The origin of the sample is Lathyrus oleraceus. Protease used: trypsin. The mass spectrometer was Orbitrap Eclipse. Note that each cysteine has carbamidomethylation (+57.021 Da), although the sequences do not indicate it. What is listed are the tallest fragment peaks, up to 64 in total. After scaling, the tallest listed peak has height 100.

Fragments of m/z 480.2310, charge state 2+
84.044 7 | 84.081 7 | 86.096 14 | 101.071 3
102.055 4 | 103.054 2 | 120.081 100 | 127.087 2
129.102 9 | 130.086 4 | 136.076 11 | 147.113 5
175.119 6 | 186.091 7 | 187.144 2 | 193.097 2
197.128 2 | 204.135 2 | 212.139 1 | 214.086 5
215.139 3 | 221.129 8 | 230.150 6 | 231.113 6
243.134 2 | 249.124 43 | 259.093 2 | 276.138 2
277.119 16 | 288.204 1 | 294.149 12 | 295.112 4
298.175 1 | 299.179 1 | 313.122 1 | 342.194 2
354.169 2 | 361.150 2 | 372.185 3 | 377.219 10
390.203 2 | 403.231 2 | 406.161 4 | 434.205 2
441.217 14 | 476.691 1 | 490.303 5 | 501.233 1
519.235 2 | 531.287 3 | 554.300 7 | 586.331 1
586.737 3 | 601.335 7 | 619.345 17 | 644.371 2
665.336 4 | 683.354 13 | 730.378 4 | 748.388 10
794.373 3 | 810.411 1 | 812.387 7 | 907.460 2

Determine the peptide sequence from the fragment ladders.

The precursor, m/z 480.2310 with charge state 2+, has neutral mass 958.447 Da.

y ions in order from the C-terminus, measured from water plus a proton (19.018):
y1 147.113: +128.095 = K
y2 294.149: +147.036 = M(+15.99)
y3 441.217: +147.068 = F
y4 554.300: +113.083 = L/I
y6 812.387: +258.087 = possibly E + E
Beyond the last y ion, up to the whole peptide (MH+): 147.07 = F

The b series goes from the N-terminus, and its starting value is a proton (1.007):
b2 277.119: +276.112 = a gap consistent with E + F
b3 406.161: +129.042 = E

Across the two ladders, b 277.119 to the complement of y 812.387: 129.04 = E

It matches FEEIFM[+15.9949]K, which is 958.447 Da by calculation. These steps cannot tell L from I.

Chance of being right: 99%
Marked peaks:
- 84.044: imm. E-18
- 84.081: imm. K-17
- 86.096: imm. L/I
- 102.055: imm. E
- 120.081: imm. F
- 129.102: y1-18
- 130.086: y1-17
- 147.113: y1
- 215.139: int. EI-28
- 230.150: y2-64
- 243.134: int. EI
- 249.124: a2
- 259.093: int. EE
- 276.138: y2-18
- 277.119: b2
- 294.149: y2
- 295.112: int. FM[+15.9949]
- 377.219: y3-64
- 390.203: int. EIF
- 406.161: b3
- 441.217: y3
- 490.303: y4-64
- 501.233: b4-18
- 554.300: y4
- 619.345: y5-64
- 665.336: y5-18
- 748.388: y6-64
- 794.373: y6-18
- 812.387: y6